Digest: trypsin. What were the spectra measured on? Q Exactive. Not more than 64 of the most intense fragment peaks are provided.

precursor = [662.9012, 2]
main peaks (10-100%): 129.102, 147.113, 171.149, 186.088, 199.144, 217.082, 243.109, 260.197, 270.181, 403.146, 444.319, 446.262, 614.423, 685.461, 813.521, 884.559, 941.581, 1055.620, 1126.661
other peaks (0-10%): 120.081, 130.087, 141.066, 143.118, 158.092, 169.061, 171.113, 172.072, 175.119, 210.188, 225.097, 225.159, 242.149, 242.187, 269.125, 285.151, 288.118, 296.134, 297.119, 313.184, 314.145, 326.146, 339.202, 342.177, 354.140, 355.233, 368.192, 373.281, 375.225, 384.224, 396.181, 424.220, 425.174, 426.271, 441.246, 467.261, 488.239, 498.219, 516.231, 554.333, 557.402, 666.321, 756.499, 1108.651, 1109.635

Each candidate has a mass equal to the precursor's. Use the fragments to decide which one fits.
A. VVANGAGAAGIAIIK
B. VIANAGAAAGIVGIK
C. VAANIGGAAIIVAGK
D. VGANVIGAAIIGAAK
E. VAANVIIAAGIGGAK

A; VVANGAGAAGIAIIK.

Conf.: very strong
Identified fragments:
171.15: a2
199.14: b2
260.20: y2
813.52: y9
1126.66: y13
941.58: y11
147.11: y1
685.46: y7
444.32: y4
243.11: int(ANG)
1055.62: y12
270.18: b3
129.10: y1-H2O
614.42: y6
186.09: int(AN)
884.56: y10
441.25: b5
1109.64: y13-NH3
130.09: y1-NH3
756.50: y8
373.28: y3
172.07: int(NG)
424.22: b5-NH3
242.19: a3
342.18: int(VANG)
355.23: int(GIAI)
314.15: int(ANGA)
171.11: int(VA)
384.22: b4
242.15: int(AGI)
158.09: int(AN-CO)
143.12: int(VA-CO)
557.40: y5